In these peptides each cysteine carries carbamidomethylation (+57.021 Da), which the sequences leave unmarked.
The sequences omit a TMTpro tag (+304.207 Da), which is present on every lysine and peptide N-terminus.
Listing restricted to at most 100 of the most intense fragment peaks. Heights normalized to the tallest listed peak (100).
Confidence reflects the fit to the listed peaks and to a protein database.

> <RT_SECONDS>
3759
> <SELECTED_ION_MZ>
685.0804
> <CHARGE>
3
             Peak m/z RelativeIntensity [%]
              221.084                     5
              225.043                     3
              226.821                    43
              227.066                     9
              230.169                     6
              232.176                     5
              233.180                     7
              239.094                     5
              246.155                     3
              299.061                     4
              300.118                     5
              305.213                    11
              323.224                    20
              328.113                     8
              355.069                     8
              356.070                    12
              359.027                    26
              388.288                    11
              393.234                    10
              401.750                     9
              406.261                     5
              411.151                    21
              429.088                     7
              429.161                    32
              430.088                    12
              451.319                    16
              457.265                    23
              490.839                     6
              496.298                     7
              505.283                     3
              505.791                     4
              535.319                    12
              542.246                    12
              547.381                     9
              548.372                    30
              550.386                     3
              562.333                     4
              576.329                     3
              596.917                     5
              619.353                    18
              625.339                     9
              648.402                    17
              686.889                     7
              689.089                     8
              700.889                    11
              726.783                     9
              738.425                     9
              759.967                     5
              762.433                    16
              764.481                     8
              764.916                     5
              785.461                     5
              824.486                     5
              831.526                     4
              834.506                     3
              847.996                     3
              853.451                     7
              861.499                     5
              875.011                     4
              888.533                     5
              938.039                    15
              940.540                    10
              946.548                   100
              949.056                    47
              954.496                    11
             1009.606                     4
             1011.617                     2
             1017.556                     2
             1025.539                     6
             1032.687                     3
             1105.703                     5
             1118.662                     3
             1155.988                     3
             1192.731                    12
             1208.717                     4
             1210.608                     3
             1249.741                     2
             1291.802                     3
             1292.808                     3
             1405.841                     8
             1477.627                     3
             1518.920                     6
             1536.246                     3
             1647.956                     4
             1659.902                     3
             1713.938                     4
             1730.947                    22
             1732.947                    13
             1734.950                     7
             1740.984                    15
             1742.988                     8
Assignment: TELNVSSVQKLAR
Reliability: 90%
PTMs: only the fixed ones
Elemental formula: C77[13C]14H159N21[15N]4O27
Intensity explained: 11%
Cleavages seen: 8 of 12
Taxon: Bdellovibrio bacteriovorus
Stretches of unproven order: S7-K10, A12-R13
Labelled peaks:
m/z 762.433: b4
m/z 1192.731: y8
m/z 305.213: tag ion
m/z 1405.841: y10
m/z 1518.920: y11
m/z 824.486: y12++
m/z 759.967: y11++
m/z 1105.703: y7
m/z 406.261: b1
m/z 861.499: b5
m/z 1647.956: y12
m/z 1292.808: y9 isotope
m/z 1291.802: y9
m/z 847.996: b10++
m/z 246.155: y2
m/z 1017.556: b7-H2O
Probable second peptide in the scan: VMIHQPLGGYQGQATDIEIHAR, 4+, precursor 685.36. Ions: y4 496.298, b2 535.319, y5 625.339, b3 648.402, y6 738.425, b4 785.461, y7 853.451, y8 954.496, y9 1025.539, y11 1210.608

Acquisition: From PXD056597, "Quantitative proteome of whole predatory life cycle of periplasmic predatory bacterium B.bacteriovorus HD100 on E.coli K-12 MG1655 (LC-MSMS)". The origin of the sample is Bdellovibrio bacteriovorus HD100. Experimental condition: strain: HD100 and K-12 MG1655; material: cell pellet; genotype: wild type; medium: Ca/HEPES buffer. Proteolysis was carried out with trypsin. MS used: Orbitrap Fusion Lumos.